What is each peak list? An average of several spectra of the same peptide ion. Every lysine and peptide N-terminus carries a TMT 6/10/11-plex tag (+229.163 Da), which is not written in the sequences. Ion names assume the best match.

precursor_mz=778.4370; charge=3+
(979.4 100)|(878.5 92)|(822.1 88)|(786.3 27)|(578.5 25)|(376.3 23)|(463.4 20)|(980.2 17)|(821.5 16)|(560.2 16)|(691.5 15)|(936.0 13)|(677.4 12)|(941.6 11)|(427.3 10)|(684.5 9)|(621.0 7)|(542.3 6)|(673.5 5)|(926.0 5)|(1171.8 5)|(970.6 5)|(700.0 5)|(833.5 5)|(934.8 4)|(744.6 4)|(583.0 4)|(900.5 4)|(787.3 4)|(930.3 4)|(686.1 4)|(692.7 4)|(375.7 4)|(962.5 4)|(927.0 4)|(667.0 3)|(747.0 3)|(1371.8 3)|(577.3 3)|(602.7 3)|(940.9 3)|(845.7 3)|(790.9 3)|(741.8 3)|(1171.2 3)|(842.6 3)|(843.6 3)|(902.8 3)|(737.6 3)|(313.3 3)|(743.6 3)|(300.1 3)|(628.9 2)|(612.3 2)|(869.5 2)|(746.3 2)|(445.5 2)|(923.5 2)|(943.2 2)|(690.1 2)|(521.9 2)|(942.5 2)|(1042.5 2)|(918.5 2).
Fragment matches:
y1 +K	376.3
y2 +S	463.4
y3 +D	578.5
y4 +L	691.5
y6 +AA	833.5
y7 +E	962.5
b4	684.5
b6 +GT	842.6
b7 +V	941.6
b9 +TE	1171.8
b11 +SI	1371.8
b13(2+) +EA	786.3
b14(2+) +A	822.1
b15(2+) +L	878.5
b16(2+) +D	936.0
b17(2+) +S	979.4
y4-H2O	673.5
y5-H2O	744.6
b10-H2O(2+)	621.0
b11-H2O(2+)	677.4
b17-H2O(2+)	970.6
b7+i	942.5
Potential peptides:
  VNQIGTVTESIEAALDSK (confident)
Mods: only the fixed ones
Chemical formula: C95[13C]8H175N23[15N]2O35
Monoisotopic mass: 2332.2892 Da
Explained intensity: 73%
Order not shown by the fragments: V1-I4, G5-T6, T8-E9, S10-I11

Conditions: This sample is of Zea mays origin. How were the ions fragmented? By CID. Fragment tolerance: 0.5 m/z.